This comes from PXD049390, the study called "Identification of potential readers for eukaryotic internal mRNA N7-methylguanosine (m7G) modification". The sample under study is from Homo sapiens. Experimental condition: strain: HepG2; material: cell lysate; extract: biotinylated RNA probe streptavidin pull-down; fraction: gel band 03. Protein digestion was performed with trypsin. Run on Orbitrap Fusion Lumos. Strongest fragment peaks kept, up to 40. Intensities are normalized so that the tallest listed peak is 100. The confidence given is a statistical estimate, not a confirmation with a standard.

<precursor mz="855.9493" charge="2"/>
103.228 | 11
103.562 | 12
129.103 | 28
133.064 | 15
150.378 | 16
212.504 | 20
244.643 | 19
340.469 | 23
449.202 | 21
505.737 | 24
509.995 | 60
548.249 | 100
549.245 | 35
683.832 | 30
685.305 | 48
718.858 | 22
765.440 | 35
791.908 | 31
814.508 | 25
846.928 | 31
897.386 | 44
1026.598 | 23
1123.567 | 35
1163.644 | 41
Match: FREDHPDLIQNAKK
Match confidence: probable, 90%
Modifications: none | Monoisotopic mass: 1709.8849 Da | Error: -0.5 ppm | Intensity explained: 59% | Backbone bonds with an ion: 6 of 13 | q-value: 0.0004 | Protein: Nucleolar transcription factor 1 (UBTF, P17480) | Protein positions: 179-192 | Organism: Homo sapiens | Neutral mass: 1709.884 Da | Order not shown by the fragments: F1-D4, P6-D7, Q10-A12
Ions assigned: [(129.10, "y1-H2O"), (449.20, "b7++"), (505.74, "b8++"), (548.25, "b4"), (685.31, "b5"), (718.86, "b12++"), (814.51, "y7"), (846.93, "parent-H2O++"), (897.39, "b7"), (1026.60, "y9"), (1123.57, "b9"), (1163.64, "y10")]